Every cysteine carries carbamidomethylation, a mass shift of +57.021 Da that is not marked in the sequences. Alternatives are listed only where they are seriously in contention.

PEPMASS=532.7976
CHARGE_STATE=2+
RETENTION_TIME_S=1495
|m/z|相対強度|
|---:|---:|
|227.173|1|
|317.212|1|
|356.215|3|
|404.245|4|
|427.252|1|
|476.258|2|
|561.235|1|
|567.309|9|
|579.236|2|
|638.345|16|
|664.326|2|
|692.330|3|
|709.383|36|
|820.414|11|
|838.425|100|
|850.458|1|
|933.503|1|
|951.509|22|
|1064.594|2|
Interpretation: LLEAAYSGLK (0.99)
Mods: none; Molecular formula: C49H81N11O15; Backbone bonds with an ion: 7 of 9; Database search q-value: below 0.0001; From protein: Malate dehydrogenase (PDIGIT_LOCUS6296, A0A9W4XIV3); Location: 305-314; Species: Periconia digitata
Ions assigned: 317.212 (y3), 404.245 (y4), 567.309 (y5), 638.345 (y6), 709.383 (y7), 838.425 (y8), 951.509 (y9), 476.258 (y9^2+), 227.173 (b2), 356.215 (b3), 427.252 (b4), 820.414 (y8-H2O), 933.503 (y9-H2O), 1064.594 (precursor)

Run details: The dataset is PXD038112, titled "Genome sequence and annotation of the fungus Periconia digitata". The origin of the sample is Periconia digitata. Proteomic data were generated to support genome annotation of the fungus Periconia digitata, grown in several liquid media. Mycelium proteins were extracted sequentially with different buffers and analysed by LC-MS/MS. Conditions of this sample: strain: Y3 (CNCM I-4278); material: mycelium. The proteins had been digested by trypsin. The mass spectrometer used for acquisition was timsTOF Pro.